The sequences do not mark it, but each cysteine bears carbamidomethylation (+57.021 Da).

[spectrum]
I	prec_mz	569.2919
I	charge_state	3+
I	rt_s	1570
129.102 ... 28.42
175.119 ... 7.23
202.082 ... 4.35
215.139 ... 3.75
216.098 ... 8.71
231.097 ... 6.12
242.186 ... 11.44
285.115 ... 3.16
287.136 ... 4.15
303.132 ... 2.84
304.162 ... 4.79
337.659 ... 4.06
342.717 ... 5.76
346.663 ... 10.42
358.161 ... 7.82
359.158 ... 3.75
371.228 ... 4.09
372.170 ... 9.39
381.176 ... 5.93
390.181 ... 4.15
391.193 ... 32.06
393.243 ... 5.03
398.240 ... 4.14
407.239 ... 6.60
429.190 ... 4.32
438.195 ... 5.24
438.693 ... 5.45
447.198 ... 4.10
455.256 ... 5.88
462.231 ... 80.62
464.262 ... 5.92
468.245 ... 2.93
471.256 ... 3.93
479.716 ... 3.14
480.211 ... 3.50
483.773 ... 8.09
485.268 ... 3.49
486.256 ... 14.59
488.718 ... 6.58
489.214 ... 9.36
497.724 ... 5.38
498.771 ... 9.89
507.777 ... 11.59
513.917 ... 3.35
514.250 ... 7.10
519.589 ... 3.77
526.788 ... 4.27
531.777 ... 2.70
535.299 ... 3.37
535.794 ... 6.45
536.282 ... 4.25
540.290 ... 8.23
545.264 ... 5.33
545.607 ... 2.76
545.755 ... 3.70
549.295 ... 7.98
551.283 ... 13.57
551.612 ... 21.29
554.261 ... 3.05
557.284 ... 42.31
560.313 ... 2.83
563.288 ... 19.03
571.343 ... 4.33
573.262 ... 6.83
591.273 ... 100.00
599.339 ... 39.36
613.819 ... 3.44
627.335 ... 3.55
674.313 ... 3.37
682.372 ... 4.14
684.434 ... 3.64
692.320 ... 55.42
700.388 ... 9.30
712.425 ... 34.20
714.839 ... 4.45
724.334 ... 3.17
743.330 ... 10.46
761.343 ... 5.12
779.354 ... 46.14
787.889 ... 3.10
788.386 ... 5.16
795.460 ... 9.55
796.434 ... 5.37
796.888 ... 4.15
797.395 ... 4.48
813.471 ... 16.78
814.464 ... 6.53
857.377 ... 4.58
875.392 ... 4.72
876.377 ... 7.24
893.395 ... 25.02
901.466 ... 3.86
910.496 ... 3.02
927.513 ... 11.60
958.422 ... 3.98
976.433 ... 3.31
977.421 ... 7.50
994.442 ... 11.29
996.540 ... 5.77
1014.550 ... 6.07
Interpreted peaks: 175.119 -> y(1); 202.082 -> internal NS; 215.139 -> internal LT; 216.098 -> internal TN; 231.097 -> internal TE; 242.186 -> b(2); 287.136 -> y(2)-NH3; 303.132 -> internal TNS; 304.162 -> y(2); 337.659 -> y(6)-H2O²⁺; 346.663 -> y(6)²⁺; 358.161 -> internal EDI; 371.228 -> b(3); 381.176 -> y(7)-H2O²⁺; 390.181 -> y(7)²⁺; 391.193 -> y(3); 407.239 -> b(7)²⁺; 438.195 -> y(8)-H2O²⁺; 438.693 -> y(8)-NH3²⁺; 447.198 -> y(8)²⁺; 455.256 -> b(8)-H2O²⁺; 462.231 -> y(4); 464.262 -> b(8)²⁺; 468.245 -> b(4)-H2O; 486.256 -> b(4); 488.718 -> y(9)-H2O²⁺; 489.214 -> y(9)-NH3²⁺; 497.724 -> y(9)²⁺; 498.771 -> b(9)-H2O²⁺; 507.777 -> b(9)²⁺; 545.264 -> y(10)-H2O²⁺; 545.755 -> y(10)-NH3²⁺; 549.295 -> b(10)-H2O²⁺; 554.261 -> y(10)²⁺; 563.288 -> prec-H2O³⁺; 571.343 -> a(5); 573.262 -> y(5)-H2O; 591.273 -> y(5); 599.339 -> b(5); 613.819 -> b(11)-H2O²⁺; 674.313 -> y(6)-H2O; 692.320 -> y(6); 712.425 -> b(6); 724.334 -> y(13)-NH3²⁺; 761.343 -> y(7)-H2O; 779.354 -> y(7); 787.889 -> y(14)-H2O²⁺; 788.386 -> y(14)-NH3²⁺; 795.460 -> b(7)-H2O; 796.888 -> y(14)²⁺; 797.395 -> y(14)²⁺ M+1; 813.471 -> b(7); 875.392 -> y(8)-H2O; 876.377 -> y(8)-NH3; 893.395 -> y(8); 910.496 -> b(8)-NH3; 927.513 -> b(8); 976.433 -> y(9)-H2O; 977.421 -> y(9)-NH3; 994.442 -> y(9); 996.540 -> b(9)-H2O; 1014.550 -> b(9)
Matches:
1. IKEDILTNSTEASER	99%
Monoisotopic mass: 1704.8530 Da | Mass error: +0.5 ppm | Matched intensity: 74% | Bonds covered: 14 of 14 | Stretches of unproven order: none

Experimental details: Experimental condition: run type: standard. Frag. method: HCD. The peptides are synthetic standards.